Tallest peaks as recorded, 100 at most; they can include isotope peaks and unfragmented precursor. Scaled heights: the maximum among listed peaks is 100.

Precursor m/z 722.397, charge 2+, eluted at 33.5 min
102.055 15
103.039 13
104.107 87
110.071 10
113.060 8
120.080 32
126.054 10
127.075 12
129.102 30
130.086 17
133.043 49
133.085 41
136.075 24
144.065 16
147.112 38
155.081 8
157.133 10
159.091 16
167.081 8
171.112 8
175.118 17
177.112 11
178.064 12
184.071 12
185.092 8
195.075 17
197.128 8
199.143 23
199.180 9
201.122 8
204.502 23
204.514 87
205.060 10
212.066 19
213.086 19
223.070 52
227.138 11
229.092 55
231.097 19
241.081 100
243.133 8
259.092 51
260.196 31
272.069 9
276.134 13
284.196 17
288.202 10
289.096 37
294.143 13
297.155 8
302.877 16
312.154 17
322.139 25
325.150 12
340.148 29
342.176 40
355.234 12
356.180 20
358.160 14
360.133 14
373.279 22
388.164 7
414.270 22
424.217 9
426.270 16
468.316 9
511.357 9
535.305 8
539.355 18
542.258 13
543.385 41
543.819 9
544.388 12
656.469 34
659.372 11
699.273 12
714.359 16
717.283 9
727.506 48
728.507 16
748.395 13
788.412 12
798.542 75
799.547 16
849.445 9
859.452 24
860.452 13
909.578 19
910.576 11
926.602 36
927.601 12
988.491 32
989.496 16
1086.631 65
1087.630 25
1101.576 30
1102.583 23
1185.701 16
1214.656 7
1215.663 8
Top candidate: (+42.01)-ESVC(+57.02)QAALGLILK
Estimated probability: 0.75
Neutral mass: 1442.779 Da
Peak annotations:
* 102.055 = imm(E)
* 129.102 = y1-H2O
* 130.086 = y1-NH3
* 133.043 = imm(C(cam))
* 144.065 = a1
* 147.112 = y1
* 231.097 = a2
* 241.081 = b2-H2O
* 259.092 = b2
* 260.196 = y2
* 284.196 = int. LGL
* 340.148 = b3-H2O
* 355.234 = int. ALGL
* 358.160 = b3
* 360.133 = int. C(+57.02)QA
* 373.279 = y3
* 388.164 = int. VC(+57.02)Q
* 535.305 = y10-NH3++
* 543.385 = y5
* 543.819 = y10++
* 544.388 = y5 M+1
* 656.469 = y6
* 699.273 = b6-H2O
* 717.283 = b6
* 727.506 = y7
* 728.507 = y7 M+1
* 798.542 = y8
* 799.547 = y8 M+1
* 909.578 = y9-NH3
* 910.576 = y9-NH3 M+1
* 926.602 = y9
* 927.601 = y9 M+1
* 1086.631 = y10
* 1087.630 = y10 M+1
* 1185.701 = y11

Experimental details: The sample was obtained from Mus musculus. Sample details: treatment: anti-MCCA antibody pull-down. Proteins were cut into peptides with trypsin. The fragmentation method was HCD, and the measurements were made on Q Exactive.